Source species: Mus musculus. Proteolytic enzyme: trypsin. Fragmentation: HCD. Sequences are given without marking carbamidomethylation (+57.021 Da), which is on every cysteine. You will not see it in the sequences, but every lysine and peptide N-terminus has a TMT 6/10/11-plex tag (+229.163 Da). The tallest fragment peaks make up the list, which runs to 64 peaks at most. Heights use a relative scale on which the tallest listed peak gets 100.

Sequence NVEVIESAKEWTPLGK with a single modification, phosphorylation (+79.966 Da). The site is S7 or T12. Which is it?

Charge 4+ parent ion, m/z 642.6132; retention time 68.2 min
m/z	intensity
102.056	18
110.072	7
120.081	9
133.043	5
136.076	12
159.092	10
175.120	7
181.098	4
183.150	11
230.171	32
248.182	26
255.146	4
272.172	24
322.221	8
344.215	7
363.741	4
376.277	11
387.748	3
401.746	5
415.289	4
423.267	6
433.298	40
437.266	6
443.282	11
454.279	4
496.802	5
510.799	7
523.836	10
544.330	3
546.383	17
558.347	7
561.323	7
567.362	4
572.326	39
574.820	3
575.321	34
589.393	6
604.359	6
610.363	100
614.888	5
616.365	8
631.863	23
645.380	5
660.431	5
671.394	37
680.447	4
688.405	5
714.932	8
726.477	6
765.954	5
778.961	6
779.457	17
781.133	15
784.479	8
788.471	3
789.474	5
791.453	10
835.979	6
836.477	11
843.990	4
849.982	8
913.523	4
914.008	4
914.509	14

Position of the modification: T12. Written out: NVEVIESAKEWT[+79.9663]PLGK. T12 fits b9^2+ at 714.932 and b10^2+ at 779.457; the alternative, S7, fails to.

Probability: 0.99
Peak labels: y1 376.277; y2 433.298; y3 546.383; y4^2+ 322.221; b1 344.215; b2 443.282; b3 572.326; b4 671.394; b5 784.479; b6 913.523; b9^2+ 714.932; b10^2+ 779.457; y5-H3PO4 726.477; y5-H3PO4^2+ 363.741; y10-H3PO4^2+ 778.961; b12-H3PO4^2+ 914.008; a2 415.289; a3 544.330; int(AKE) 558.347; int(ESAK) 645.380; imm. E 102.056; imm. W 159.092; intact tag 230.171